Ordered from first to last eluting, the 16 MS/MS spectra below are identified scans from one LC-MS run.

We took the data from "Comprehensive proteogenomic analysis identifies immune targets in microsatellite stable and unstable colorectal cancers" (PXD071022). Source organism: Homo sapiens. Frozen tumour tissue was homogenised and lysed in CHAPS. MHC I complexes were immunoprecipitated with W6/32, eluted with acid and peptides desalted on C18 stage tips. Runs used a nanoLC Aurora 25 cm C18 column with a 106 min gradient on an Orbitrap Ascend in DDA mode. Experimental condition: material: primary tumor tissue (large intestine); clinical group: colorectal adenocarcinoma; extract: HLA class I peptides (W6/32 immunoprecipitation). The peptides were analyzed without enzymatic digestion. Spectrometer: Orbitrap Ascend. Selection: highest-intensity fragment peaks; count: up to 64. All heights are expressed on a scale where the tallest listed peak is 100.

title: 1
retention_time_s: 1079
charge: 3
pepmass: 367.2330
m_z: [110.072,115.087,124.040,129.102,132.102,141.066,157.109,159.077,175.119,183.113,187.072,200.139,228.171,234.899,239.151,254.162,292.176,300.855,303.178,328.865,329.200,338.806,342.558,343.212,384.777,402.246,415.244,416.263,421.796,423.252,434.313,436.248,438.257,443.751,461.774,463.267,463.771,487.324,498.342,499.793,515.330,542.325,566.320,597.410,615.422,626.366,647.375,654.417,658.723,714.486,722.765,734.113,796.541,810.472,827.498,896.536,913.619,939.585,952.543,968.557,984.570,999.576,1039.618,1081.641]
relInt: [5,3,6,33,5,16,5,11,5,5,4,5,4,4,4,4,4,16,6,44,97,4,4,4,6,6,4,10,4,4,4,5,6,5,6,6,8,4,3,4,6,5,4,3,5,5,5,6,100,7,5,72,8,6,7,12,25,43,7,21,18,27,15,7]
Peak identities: 913.619 -> y_8; 159.077 -> a_2; 714.486 -> y_6; 615.422 -> y_5; 187.072 -> b_2; 487.324 -> y_4; 421.796 -> y_7++
Top candidate: GEAKVKKQLV [90%]
Chemical formula: C49H90N14O14
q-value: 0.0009
Species: Homo sapiens

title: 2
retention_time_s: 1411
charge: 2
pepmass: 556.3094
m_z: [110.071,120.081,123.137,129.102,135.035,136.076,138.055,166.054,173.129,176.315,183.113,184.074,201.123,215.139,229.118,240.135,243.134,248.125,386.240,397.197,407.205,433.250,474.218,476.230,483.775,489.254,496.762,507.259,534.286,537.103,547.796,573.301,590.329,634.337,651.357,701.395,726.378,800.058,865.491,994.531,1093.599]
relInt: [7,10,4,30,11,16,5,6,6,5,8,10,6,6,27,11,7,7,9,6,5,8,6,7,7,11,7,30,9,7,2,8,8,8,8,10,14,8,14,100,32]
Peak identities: 994.531 -> b_8; 229.118 -> y_2-H2O; 726.378 -> y_6; 865.491 -> b_7; 240.135 -> b_2-H2O; 489.254 -> b_8-NH3++; 386.240 -> b_3; 433.250 -> b_7++; 634.337 -> b_5-NH3; 651.357 -> b_5; 243.134 -> internal LE; 110.071 -> H immonium; 215.139 -> internal TL; 547.796 -> precursor-NH3++
Top candidate: KEKHQTLEV [98%]
Chemical formula: C48H82N14O16
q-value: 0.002
Species: Homo sapiens

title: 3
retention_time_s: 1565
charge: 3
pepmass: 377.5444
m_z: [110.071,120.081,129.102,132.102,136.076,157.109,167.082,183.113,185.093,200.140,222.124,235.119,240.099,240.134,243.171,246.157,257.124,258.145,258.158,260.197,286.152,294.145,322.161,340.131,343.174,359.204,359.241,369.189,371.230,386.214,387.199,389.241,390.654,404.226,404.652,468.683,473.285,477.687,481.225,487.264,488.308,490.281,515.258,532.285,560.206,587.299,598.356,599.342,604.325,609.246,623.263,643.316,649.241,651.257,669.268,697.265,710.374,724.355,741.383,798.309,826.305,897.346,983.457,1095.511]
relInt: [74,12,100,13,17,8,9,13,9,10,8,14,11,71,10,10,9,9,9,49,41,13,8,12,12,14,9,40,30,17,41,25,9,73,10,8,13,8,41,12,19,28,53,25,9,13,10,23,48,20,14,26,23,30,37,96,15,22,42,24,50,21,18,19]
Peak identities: 515.258 -> b_4; 260.197 -> y_2; 387.199 -> b_3; 286.152 -> b_2; 369.189 -> b_3-H2O; 371.230 -> y_3-H2O; 643.316 -> b_5; 389.241 -> y_3; 599.342 -> y_5-NH3; 488.308 -> y_4; 359.204 -> a_3; 132.102 -> y_1; 487.264 -> a_4; 243.171 -> y_2-NH3; 598.356 -> y_5-H2O; 258.158 -> a_2; 322.161 -> b_5++
Top candidate: RETQQVEKL [99%]
Chemical formula: C47H83N15O17
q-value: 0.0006
Species: Homo sapiens

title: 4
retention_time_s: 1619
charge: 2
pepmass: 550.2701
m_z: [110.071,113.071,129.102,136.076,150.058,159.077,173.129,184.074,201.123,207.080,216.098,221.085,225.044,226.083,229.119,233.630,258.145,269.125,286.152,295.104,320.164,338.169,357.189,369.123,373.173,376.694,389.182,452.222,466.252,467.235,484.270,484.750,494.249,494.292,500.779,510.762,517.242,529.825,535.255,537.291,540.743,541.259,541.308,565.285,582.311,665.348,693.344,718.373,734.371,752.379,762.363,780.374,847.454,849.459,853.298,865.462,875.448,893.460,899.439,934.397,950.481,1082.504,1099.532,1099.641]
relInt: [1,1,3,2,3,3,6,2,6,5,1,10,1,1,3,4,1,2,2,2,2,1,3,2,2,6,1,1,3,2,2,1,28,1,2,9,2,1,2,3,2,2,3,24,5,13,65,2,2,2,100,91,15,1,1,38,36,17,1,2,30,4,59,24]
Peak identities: 762.363 -> b_7-H2O; 780.374 -> b_7; 693.344 -> b_6; 1099.532 -> precursor; 865.462 -> a_8; 875.448 -> b_8-H2O; 950.481 -> b_9; 494.249 -> b_4; 565.285 -> b_5; 893.460 -> b_8; 665.348 -> a_6; 201.123 -> internal SI; 173.129 -> internal SI-CO; 207.080 -> y_2; 150.058 -> y_1; 357.189 -> b_3; 466.252 -> a_4; 537.291 -> a_5; 320.164 -> y_3; 541.259 -> precursor-H2O++; 467.235 -> b_9-NH3++; 535.255 -> y_5; 752.379 -> a_7; 517.242 -> y_5-H2O; 286.152 -> b_2; 269.125 -> b_2-NH3; 216.098 -> internal QS; 389.182 -> y_4-H2O; 338.169 -> b_6-H2O++; 258.145 -> internal SIG; 110.071 -> H immonium
Top candidate: REAHAQSIGM [99%]
Chemical formula: C44H74N16O15S
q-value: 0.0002
Species: Homo sapiens

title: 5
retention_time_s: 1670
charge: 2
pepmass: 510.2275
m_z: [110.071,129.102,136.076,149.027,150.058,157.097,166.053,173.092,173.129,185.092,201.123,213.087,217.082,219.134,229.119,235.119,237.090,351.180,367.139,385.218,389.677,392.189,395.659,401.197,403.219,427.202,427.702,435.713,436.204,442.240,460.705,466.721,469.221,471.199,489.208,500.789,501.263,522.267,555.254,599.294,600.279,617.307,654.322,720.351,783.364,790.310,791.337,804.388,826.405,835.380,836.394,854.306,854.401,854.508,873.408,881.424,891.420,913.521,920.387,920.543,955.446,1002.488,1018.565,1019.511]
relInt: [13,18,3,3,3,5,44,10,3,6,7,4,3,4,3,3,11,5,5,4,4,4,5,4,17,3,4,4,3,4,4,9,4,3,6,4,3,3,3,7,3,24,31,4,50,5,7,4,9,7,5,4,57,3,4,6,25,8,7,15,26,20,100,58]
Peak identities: 854.401 -> b_8; 783.364 -> b_7; 166.053 -> y_1; 654.322 -> b_6; 237.090 -> y_2; 173.092 -> y_2-CH4SO; 826.405 -> a_8; 201.123 -> a_2; 791.337 -> y_7; 920.387 -> y_8; 836.394 -> b_8-H2O; 442.240 -> b_4; 385.218 -> b_3; 392.189 -> b_7++; 427.702 -> b_8++; 522.267 -> b_5-NH3; 229.119 -> b_2
Top candidate: VERGPDEAM(+15.99) [99%]
Chemical formula: C40H66N12O17S
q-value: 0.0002
Species: Homo sapiens
Likely co-fragmented peptide: KSYTHPSSL [z=2] - 219.134 -> y_2; 403.219 -> y_4; 617.307 -> b_5; 804.388 -> y_7; 891.420 -> y_8

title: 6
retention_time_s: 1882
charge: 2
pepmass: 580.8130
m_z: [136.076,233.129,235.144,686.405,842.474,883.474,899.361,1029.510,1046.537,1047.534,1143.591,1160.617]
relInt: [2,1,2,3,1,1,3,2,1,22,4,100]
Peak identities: 1160.617 -> precursor; 686.405 -> y_5; 1029.510 -> b_8; 136.076 -> Y immonium; 883.474 -> y_7-NH3; 1046.537 -> y_8-NH3; 233.129 -> a_2
Top candidate: PYVDRQNRI [90%]
Chemical formula: C50H81N17O15
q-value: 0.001

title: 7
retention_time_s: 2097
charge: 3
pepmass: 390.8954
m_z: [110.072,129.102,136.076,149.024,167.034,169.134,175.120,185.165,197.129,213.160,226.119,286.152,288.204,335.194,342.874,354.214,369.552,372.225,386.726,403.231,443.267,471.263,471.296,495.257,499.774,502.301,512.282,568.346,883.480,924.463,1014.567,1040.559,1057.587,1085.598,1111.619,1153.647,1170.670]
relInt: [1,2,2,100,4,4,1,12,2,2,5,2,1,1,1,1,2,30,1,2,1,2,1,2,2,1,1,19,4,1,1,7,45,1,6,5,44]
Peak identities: 1170.670 -> precursor; 883.480 -> b_8; 286.152 -> b_2; 403.231 -> y_3; 288.204 -> y_2; 335.194 -> b_6++; 502.301 -> y_4; 1014.567 -> y_9; 386.726 -> y_7++; 443.267 -> y_8++
Top candidate: RELGGRVDRL [90%]
Chemical formula: C48H87N19O15
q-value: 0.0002
Species: Homo sapiens

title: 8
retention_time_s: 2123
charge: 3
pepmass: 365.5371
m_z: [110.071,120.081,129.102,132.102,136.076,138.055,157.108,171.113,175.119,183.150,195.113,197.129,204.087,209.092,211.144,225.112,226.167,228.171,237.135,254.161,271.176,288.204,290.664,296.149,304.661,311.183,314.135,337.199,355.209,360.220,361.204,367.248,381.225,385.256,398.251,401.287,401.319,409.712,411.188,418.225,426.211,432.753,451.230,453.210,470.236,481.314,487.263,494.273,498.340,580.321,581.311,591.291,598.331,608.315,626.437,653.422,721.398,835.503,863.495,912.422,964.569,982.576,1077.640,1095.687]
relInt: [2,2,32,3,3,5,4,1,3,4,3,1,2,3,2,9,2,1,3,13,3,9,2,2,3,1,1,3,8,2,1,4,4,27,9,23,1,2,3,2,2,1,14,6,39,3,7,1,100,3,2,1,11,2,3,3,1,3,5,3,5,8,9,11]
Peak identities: 580.321 -> a_5; 304.661 -> b_5++; 132.102 -> y_1; 110.071 -> H immonium; 608.315 -> b_5; 409.712 -> b_7-NH3++; 296.149 -> b_5-NH3++; 418.225 -> b_7++; 494.273 -> b_4; 361.204 -> b_6++; 591.291 -> b_5-NH3; 721.398 -> b_6
Top candidate: KEVHNLNQL [90%]
Chemical formula: C47H79N15O15
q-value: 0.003
Species: Homo sapiens
Likely co-fragmented peptide: RPTDKPLRL [z=3] - 254.161 -> b_2; 288.204 -> y_2; 355.209 -> b_3; 401.287 -> y_3; 470.236 -> b_4; 498.340 -> y_4; 598.331 -> b_5; 626.437 -> y_5; 964.569 -> b_8

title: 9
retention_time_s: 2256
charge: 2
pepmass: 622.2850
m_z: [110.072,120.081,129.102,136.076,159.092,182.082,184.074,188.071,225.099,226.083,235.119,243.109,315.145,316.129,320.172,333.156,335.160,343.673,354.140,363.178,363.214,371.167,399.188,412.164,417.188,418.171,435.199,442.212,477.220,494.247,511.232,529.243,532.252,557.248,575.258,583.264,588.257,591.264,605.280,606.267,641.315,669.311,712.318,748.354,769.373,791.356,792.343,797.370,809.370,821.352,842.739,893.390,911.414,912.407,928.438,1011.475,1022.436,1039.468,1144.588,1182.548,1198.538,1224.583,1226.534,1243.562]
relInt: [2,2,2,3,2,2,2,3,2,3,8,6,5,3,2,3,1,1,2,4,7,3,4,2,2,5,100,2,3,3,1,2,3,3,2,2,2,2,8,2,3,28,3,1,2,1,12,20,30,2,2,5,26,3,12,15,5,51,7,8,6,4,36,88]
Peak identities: 435.199 -> b_3; 1243.562 -> precursor; 1039.468 -> b_8; 809.370 -> y_6; 669.311 -> b_5; 911.414 -> b_7; 797.370 -> b_6; 1011.475 -> a_8; 792.343 -> y_6-NH3; 235.119 -> internal PH; 605.280 -> internal PHQNQ; 243.109 -> internal QN; 1022.436 -> b_8-NH3; 315.145 -> y_2-H2O; 418.171 -> b_3-NH3; 399.188 -> b_6++; 363.178 -> internal PHQ; 641.315 -> a_5; 316.129 -> y_2-NH3; 477.220 -> internal PHQN; 333.156 -> y_2; 532.252 -> b_4; 557.248 -> y_4-H2O; 712.318 -> y_5; 371.167 -> internal QNQ; 136.076 -> Y immonium; 110.072 -> H immonium; 769.373 -> a_6; 417.188 -> b_3-H2O; 575.258 -> y_4; 320.172 -> b_2; 159.092 -> W immonium; 511.232 -> b_8-H2O++; 335.160 -> b_5++
Top candidate: RYDPHQNQW [99%]
Chemical formula: C55H74N18O16
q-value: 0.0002
Species: Homo sapiens

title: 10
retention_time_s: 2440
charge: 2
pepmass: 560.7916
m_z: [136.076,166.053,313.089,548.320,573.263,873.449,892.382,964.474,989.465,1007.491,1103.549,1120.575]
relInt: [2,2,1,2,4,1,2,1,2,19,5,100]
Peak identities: 1120.575 -> precursor; 573.263 -> b_5; 989.465 -> b_8; 548.320 -> y_4; 136.076 -> Y immonium; 964.474 -> y_8
Top candidate: RETGEPYRL [90%]
Chemical formula: C48H77N15O16
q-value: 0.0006
Species: Homo sapiens

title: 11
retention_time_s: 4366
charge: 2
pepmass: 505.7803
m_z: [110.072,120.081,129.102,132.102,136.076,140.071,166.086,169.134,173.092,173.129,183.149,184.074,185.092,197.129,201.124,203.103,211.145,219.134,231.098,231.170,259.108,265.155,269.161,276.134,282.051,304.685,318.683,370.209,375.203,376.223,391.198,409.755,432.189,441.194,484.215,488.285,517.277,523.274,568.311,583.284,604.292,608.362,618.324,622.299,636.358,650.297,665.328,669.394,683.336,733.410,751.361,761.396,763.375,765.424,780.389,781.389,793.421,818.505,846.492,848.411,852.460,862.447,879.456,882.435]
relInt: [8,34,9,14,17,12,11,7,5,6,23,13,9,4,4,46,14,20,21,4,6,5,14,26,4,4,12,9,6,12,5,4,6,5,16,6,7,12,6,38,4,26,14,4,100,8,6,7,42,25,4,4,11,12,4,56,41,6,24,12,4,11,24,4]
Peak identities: 683.336 -> b_6; 879.456 -> b_8; 132.102 -> y_1; 568.311 -> b_5; 665.328 -> b_6-H2O; 780.389 -> b_7; 231.170 -> y_2
Top candidate: KDNPLDPVL [85%]; alternatively PVANVSDPVI [5%]
Chemical formula: C45H75N11O15
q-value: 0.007
Species: Homo sapiens
Likely co-fragmented peptide: TEYTFTHL [z=2] - 231.098 -> b_2; 269.161 -> y_2; 370.209 -> y_3; 517.277 -> y_4; 618.324 -> y_5; 781.389 -> y_6

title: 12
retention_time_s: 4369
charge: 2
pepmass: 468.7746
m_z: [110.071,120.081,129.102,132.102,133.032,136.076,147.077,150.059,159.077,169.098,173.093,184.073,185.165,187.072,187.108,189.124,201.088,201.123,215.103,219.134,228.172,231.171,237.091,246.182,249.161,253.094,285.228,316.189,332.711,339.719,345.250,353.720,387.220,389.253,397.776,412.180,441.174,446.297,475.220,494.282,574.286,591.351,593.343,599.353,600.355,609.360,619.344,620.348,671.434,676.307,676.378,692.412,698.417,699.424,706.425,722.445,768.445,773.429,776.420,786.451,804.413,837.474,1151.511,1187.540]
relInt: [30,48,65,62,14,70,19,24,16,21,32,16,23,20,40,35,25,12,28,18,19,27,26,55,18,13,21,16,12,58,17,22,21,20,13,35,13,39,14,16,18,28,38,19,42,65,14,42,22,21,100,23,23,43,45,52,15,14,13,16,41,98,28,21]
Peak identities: 837.474 -> y_7; 136.076 -> Y immonium; 609.360 -> y_5; 246.182 -> y_2; 722.445 -> y_6; 187.108 -> a_2; 446.297 -> y_4; 215.103 -> b_2; 591.351 -> y_5-H2O; 228.172 -> y_2-H2O; 574.286 -> b_5-H2O; 345.250 -> y_3
Top candidate: VDIYTVKV [99%]
Chemical formula: C44H73N9O13
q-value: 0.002
Species: Homo sapiens

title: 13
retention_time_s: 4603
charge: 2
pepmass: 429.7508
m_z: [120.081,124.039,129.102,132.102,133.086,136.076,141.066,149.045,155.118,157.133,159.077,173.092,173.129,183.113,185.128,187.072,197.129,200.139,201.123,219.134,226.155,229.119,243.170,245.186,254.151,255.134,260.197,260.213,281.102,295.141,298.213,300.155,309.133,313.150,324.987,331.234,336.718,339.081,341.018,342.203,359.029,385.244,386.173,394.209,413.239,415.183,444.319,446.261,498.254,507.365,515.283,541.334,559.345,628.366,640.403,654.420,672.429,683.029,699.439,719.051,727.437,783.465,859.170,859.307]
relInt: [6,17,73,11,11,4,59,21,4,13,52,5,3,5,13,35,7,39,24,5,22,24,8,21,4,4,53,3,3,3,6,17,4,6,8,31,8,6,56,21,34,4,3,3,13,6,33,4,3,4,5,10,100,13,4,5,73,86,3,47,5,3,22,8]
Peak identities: 559.345 -> y_5; 672.429 -> y_6; 260.197 -> y_2; 159.077 -> a_2; 187.072 -> b_2; 444.319 -> y_4; 331.234 -> y_3; 342.203 -> internal IDL; 300.155 -> b_3; 413.239 -> internal IDLA; 132.102 -> y_1; 541.334 -> y_5-H2O; 243.170 -> y_2-NH3; 336.718 -> y_6++; 415.183 -> b_4; 654.420 -> y_6-H2O; 783.465 -> y_7-H2O
Top candidate: GEIDLAKL [99%]
Chemical formula: C38H67N9O13
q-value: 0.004
Species: Homo sapiens

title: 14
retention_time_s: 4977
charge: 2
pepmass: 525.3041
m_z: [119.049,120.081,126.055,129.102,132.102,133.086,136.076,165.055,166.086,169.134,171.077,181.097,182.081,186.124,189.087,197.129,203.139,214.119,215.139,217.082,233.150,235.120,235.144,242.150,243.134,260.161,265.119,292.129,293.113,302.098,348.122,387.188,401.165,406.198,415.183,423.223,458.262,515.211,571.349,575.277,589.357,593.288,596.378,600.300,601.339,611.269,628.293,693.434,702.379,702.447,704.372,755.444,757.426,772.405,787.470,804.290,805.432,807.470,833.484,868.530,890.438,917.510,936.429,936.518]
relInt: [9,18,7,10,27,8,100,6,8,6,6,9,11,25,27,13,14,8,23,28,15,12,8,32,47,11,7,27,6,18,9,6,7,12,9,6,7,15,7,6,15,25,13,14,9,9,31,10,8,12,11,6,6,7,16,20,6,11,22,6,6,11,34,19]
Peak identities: 243.134 -> b_2; 132.102 -> y_1; 215.139 -> a_2; 936.518 -> y_8; 233.150 -> y_2; 596.378 -> y_5; 704.372 -> b_6; 807.470 -> y_7; 693.434 -> y_6
Top candidate: IENPHLLTL [99%]
Chemical formula: C48H80N12O14
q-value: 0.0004
Species: Homo sapiens

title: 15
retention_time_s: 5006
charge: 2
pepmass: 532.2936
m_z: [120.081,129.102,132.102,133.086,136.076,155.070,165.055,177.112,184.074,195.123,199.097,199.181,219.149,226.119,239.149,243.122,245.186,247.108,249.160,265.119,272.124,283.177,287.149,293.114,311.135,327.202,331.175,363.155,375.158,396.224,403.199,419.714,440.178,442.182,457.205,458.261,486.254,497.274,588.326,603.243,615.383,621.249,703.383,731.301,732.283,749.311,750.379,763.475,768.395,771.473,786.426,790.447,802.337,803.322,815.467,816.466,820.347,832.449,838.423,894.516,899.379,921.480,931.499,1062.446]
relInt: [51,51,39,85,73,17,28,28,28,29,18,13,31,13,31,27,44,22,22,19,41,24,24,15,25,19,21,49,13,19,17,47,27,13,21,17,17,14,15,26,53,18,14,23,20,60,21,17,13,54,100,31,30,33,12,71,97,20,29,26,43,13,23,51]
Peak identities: 136.076 -> Y immonium; 771.473 -> y_7; 615.383 -> y_5; 132.102 -> y_1; 265.119 -> a_2; 293.114 -> b_2
Top candidate: EYGVIRDVL [85%]
Chemical formula: C48H78N12O15
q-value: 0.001
Species: Homo sapiens

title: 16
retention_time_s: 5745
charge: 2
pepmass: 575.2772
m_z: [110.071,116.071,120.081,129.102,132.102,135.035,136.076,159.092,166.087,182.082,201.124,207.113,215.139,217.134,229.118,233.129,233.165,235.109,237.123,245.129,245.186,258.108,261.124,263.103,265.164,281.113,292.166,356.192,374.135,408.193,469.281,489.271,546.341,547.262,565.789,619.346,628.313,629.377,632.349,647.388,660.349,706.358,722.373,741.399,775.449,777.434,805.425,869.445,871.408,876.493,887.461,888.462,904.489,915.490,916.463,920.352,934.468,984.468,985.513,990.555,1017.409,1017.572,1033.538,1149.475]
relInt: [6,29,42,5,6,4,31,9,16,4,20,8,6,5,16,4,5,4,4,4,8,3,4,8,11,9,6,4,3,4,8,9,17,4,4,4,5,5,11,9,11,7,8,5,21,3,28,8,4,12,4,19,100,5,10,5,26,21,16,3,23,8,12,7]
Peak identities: 120.081 -> F immonium; 136.076 -> Y immonium; 984.468 -> b_8; 166.087 -> y_1; 281.113 -> y_2; 722.373 -> b_6; 263.103 -> y_2-H2O; 869.445 -> b_7; 292.166 -> b_2
Top candidate: KYSTIEFDF [99%]
Chemical formula: C55H76N10O17
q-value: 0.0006
Species: Homo sapiens